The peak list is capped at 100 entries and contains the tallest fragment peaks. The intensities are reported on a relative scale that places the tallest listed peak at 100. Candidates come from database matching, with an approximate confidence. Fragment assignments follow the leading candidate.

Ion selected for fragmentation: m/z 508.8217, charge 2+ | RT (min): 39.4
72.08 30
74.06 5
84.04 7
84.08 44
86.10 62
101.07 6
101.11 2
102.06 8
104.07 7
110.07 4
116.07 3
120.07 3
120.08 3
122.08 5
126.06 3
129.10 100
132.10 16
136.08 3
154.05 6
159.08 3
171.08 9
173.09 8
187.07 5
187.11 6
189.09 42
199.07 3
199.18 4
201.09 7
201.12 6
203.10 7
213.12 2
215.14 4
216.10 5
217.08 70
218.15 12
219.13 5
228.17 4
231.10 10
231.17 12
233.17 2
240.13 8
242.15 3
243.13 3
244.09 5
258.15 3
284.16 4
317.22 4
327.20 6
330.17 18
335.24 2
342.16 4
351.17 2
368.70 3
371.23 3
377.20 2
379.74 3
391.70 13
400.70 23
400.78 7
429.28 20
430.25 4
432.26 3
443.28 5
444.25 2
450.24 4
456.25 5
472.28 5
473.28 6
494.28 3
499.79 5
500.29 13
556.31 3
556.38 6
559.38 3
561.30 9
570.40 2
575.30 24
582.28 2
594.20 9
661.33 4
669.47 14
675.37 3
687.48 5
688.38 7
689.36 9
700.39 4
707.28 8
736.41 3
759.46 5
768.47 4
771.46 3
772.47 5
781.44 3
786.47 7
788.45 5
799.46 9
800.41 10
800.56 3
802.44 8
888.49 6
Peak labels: 72.08 (immonium V), 74.06 (immonium T), 84.04 (immonium E-H2O), 84.08 (immonium K-NH3), 86.10 (immonium L/I), 101.11 (immonium K), 102.06 (immonium E), 132.10 (y1), 189.09 (a2), 199.07 (b2-H2O), 217.08 (b2), 231.17 (y2), 330.17 (b3), 335.24 (y6-H2O++), 400.78 (y7++), 559.38 (y5), 669.47 (y6-H2O), 687.48 (y6), 768.47 (b7-H2O), 786.47 (b7), 800.56 (y7)
Interpretation: SEIKKTVVL (firm)
PTMs: none | Monoisotopic mass: 1015.6277 Da | Order taken from the database: S1-E2, K5-V7
Another precursor seems to contribute: KEIESIVKA (2+), giving 218.15 (y2), 258.15 (b2), 317.22 (y3), 371.23 (b3), 700.39 (b6), 759.46 (y7), 799.46 (b7)

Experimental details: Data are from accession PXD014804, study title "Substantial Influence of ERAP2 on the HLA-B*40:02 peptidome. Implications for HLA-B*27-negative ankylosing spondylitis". Sample: Homo sapiens. Experimental condition: strain: HMy2.C1R transfected with HLA-B*40:02; material: B lymphoblastoid cells; extract: HLA class I-bound peptides (W6/32 immunoaffinity, acid elution). These are peptides measured without any protease digest. Acquired on Q Exactive with HCD.